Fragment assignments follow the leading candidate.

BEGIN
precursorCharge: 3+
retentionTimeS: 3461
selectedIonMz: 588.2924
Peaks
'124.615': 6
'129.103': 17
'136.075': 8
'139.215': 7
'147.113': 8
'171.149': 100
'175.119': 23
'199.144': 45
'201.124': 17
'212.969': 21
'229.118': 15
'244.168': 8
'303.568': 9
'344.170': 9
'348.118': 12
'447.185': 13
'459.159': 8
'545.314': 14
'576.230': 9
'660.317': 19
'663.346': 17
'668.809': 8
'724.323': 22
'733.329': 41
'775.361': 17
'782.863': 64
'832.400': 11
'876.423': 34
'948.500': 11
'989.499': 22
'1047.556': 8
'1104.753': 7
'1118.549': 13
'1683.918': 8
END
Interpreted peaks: {"y1 +R": 175.12, "y4 +KNQ": 545.31, "y6 +DD": 775.36, "y7 +T": 876.42, "y8 +L": 989.50, "y9 +E": 1118.55, "y10++ +W(diox)": 668.81, "y11++ +E": 733.33, "y12++ +V": 782.86, "y13++ +V": 832.40, "b2 +VV": 199.14, "y11-H2O++": 724.32, "a2": 171.15, "internal VE-CO": 201.12, "internal VE": 229.12, "internal EW(diox)": 348.12, "internal VEW(diox)": 447.19, "internal VEW(diox)E": 576.23}
Plausible peptides: {"VVVEW(diox)ELTDDKNQR": "very likely"}
Modifications: dioxidation on W5
Monoisotopic mass: 1761.8533 Da
Precursor mass error: +1.1 ppm
Bonds covered: 10 of 13
Taxon: Bos taurus
Precursor neutral mass: 1761.855 Da
Residues whose order the peaks leave open: K11-Q13

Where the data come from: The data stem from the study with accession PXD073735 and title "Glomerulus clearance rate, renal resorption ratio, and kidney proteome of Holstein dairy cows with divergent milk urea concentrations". Biological source: Bos taurus. Recorded for this sample: strain: German Holstein; material: kidney cortex and medulla; medium: total mixed ration, 15% crude protein. Proteolytic enzyme: trypsin. The mass spectrometer used for acquisition was Q Exactive HF.